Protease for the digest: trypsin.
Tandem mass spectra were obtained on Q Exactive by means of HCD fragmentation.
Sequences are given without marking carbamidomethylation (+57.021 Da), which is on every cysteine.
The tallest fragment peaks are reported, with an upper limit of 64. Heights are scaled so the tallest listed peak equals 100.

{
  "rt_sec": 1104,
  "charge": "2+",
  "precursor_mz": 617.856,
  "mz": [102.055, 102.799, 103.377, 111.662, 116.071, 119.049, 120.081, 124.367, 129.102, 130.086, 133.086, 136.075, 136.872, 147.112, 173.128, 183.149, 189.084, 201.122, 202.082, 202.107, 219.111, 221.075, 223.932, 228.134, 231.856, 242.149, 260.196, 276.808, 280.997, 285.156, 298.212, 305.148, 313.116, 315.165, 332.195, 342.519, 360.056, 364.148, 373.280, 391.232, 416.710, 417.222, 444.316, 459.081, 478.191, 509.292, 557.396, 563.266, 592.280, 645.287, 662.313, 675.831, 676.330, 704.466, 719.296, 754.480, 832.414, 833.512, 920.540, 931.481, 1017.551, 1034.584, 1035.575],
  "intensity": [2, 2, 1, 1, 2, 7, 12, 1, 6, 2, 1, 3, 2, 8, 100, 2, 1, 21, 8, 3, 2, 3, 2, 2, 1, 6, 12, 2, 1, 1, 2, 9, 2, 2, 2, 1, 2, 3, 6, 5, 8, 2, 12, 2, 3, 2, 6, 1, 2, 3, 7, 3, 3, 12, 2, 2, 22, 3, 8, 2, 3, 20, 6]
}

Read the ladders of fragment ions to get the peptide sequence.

With m/z 617.856 and charge 2+, the precursor has a neutral mass of 1233.697 Da.

For the y series, read from the C-terminus and start from water plus a proton (19.018):
y1 147.112: +128.094 = K
y2 260.196: +113.084 = L/I
y3 373.280: +113.084 = L/I
y4 444.316: +71.036 = A
y5 557.396: +113.080 = L/I
y6 704.466: +147.070 = F
y7 833.512: +129.046 = E
y8 920.540: +87.028 = S
y9 1034.584: +114.044 = N
MH+ exceeds the last y ion by 200.12, corresponding to a gap (could be L/I + S, or T + V, in either order)

In the b series, reading runs from the N-terminus and begins at a proton (1.007):
b2 201.122: +200.115 = a gap (could be L/I + S, or T + V, in either order)
b3 315.165: +114.043 = N

The steps fix [200.115 Da]NSEFLALLK, where a mass stands for residues that they leave open. Each L may be isoleucine.

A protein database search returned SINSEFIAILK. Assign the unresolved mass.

200.115: SI, 200.116 by calculation
The peptide's calculated mass is 1233.697 Da.

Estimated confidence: near certain, 99%
Peak annotations: 102.055: Imm-E | 120.081: Imm-F | 129.102: y(1)-H2O | 130.086: y(1)-NH3 | 147.112: y(1) | 173.128: a(2) | 201.122: b(2) | 202.082: internal NS | 228.134: internal IN | 260.196: y(2) | 298.212: internal IAI | 315.165: b(3) | 332.195: internal FIA | 364.148: internal SEF | 373.280: y(3) | 444.316: y(4) | 478.191: internal NSEF | 557.396: y(5) | 704.466: y(6) | 833.512: y(7) | 920.540: y(8) | 1017.551: y(9)-NH3 | 1034.584: y(9)